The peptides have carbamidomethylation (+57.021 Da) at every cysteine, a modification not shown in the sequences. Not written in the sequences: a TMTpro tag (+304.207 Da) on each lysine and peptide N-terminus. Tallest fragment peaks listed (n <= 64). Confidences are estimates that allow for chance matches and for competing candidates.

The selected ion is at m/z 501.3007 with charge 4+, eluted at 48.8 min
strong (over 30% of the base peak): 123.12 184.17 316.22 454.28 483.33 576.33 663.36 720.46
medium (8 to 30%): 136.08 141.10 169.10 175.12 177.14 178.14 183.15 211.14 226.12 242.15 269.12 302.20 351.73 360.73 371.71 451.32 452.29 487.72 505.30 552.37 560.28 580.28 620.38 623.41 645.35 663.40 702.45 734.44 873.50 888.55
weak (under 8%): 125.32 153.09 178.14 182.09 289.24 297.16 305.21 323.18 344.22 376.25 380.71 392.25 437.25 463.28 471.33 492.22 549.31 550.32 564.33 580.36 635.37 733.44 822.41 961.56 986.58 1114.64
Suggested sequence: AEASPIIQPAPATK, probability 0.99
Mods: only the fixed ones
Molecular formula: C78[13C]14H154N18[15N]4O26
Theoretical neutral mass: 2001.1756 Da
Mass error: -0.9 ppm
From protein: Ubiquitin carboxyl-terminal hydrolase 8 (Usp8, Q80U87)
Taxon: Mus musculus
Precursor neutral mass: 2001.174 Da
Fragment ions: int(QPA) at 297.16, whole tag at 305.21, y4-H2O++ at 351.73, y4++ at 360.73, b1+ at 376.25, y1+ at 451.32, int(PIIQ) at 452.29, b2+ at 505.30, y2+ at 552.37, b3+ at 576.33, int(PIIQPA) at 620.38, y3+ at 623.41, a4+ at 635.37, b4-H2O+ at 645.35, b4+ at 663.36, y4-H2O+ at 702.45, y4+ at 720.46, b6+ at 873.50, y6+ at 888.55, b7+ at 986.58, b8+ at 1114.64

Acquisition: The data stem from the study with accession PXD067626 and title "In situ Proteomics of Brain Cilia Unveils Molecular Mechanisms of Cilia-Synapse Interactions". Biological source: Mus musculus. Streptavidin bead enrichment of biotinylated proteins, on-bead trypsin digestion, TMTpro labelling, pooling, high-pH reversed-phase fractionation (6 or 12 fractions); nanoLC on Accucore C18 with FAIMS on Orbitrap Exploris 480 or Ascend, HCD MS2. Recorded for this sample: extract: streptavidin-enriched biotinylated proteins; fraction: fraction 6. The digest was prepared with trypsin. The method of fragmentation was HCD.